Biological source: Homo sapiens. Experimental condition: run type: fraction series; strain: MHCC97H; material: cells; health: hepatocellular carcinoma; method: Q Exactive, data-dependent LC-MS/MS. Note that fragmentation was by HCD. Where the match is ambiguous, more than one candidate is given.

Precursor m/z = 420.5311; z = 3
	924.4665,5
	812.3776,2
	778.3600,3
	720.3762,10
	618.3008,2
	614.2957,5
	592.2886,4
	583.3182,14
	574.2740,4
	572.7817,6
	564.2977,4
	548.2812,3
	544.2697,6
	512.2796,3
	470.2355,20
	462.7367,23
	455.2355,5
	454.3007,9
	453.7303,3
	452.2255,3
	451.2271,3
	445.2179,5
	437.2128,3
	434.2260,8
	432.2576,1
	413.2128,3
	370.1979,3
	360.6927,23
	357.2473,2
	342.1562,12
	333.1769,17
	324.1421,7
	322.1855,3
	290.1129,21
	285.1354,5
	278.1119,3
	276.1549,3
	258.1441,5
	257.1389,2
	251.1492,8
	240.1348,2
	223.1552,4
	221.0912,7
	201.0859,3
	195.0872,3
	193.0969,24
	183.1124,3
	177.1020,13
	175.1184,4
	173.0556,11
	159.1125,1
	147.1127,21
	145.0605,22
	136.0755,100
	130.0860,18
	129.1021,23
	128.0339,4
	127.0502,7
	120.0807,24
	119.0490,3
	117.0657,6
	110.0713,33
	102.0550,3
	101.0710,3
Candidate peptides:
1) N[Deamidated]GYGFHLHGEK [firm]
Chemical formula: C57H78N16O17
Explained intensity: 77%
Observed mass: 1258.571 Da
Identified fragments: 102.0550 immonium E | 110.0713 immonium H | 120.0807 immonium F | 129.1021 y1-H2O | 130.0860 y1-NH3 | 136.0755 immonium Y | 145.0605 a2 | 147.1127 y1 | 173.0556 b2 | 193.0969 internal GY-CO | 195.0872 internal HG | 221.0912 internal GY | 223.1552 internal HL-CO | 251.1492 internal HL | 257.1389 internal FH-CO | 258.1441 y2-H2O | 276.1549 y2 | 278.1119 internal GYG | 285.1354 internal FH | 333.1769 y3 | 342.1562 internal GFH | 360.6927 y6++ | 434.2260 y7++ | 437.2128 internal LHGE | 452.2255 y4-H2O | 453.7303 y8-H2O++ | 462.7367 y8++ | 470.2355 y4 | 544.2697 y9++ | 572.7817 y10++ | 583.3182 y5 | 720.3762 y6 | 924.4665 y8